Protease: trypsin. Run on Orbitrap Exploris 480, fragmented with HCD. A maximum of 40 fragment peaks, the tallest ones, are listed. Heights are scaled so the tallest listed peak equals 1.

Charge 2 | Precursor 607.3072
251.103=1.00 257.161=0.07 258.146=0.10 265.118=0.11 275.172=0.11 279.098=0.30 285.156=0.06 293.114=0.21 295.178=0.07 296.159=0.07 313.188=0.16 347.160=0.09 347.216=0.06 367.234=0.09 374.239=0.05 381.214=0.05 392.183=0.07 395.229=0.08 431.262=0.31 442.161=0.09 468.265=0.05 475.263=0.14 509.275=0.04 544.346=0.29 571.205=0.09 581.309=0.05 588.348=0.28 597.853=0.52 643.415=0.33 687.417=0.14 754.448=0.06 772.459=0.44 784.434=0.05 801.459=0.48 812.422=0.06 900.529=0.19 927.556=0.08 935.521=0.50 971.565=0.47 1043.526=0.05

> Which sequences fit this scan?
DYYEVLGVQK (prob. 0.99)

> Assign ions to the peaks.
275.17 [y2]; 374.24 [y3]; 431.26 [y4]; 544.35 [y5]; 643.42 [y6]; 772.46 [y7]; 935.52 [y8]; 468.27 [y8++]; 279.10 [b2]; 442.16 [b3]; 571.21 [b4]; 257.16 [y2-H2O]; 258.15 [y2-NH3]; 754.45 [y7-H2O]; 251.10 [a2]; 265.12 [internal-YE-CO]; 285.16 [internal-GVQ]; 293.11 [internal-YE]; 392.18 [internal-YEV]

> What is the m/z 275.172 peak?
m/z 275.172 is y2: the last 2 residues (QK), charge 1+.